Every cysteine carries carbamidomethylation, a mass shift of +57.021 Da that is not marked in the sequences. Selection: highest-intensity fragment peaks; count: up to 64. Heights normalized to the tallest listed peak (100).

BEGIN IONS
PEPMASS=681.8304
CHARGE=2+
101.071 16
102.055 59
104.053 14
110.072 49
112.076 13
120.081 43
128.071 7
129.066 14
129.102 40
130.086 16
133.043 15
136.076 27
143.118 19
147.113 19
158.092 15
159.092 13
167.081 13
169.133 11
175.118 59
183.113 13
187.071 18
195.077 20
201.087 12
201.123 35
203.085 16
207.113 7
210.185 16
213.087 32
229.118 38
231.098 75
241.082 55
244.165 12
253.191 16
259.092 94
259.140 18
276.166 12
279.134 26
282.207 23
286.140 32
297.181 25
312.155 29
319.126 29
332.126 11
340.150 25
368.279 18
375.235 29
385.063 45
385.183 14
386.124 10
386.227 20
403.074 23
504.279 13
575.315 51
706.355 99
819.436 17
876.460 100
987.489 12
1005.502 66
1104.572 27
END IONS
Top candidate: EEVEGIMAEVTR
Certainty: secure
Chemical formula: C56H95N15O22S
Calculated monoisotopic mass: 1361.6497 Da
Share of listed intensity explained: 60%
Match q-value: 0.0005
Precursor neutral mass: 1361.646 Da
Order taken from the database: none
Marked peaks: 102.055 [a1]; 104.053 [imm M]; 158.092 [y1-NH3]; 175.118 [y1]; 183.113 [internal VT-H2O]; 187.071 [internal EG]; 201.087 [internal AE]; 201.123 [internal VT]; 203.085 [internal MA]; 229.118 [internal EV]; 231.098 [a2]; 241.082 [b2-H2O]; 259.092 [b2]; 259.140 [y2-NH3]; 276.166 [y2]; 286.140 [internal VEG]; 332.126 [internal MAE]; 340.150 [b3-H2O]; 375.235 [y3]; 504.279 [y4]; 575.315 [y5]; 706.355 [y6]; 819.436 [y7]; 876.460 [y8]; 987.489 [y9-H2O]; 1005.502 [y9]; 1104.572 [y10]

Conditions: The specimen is from Rattus norvegicus. Experimental condition: method: nanoLC-MS/MS, data-dependent acquisition, label-free. Digestion of the proteins employed trypsin.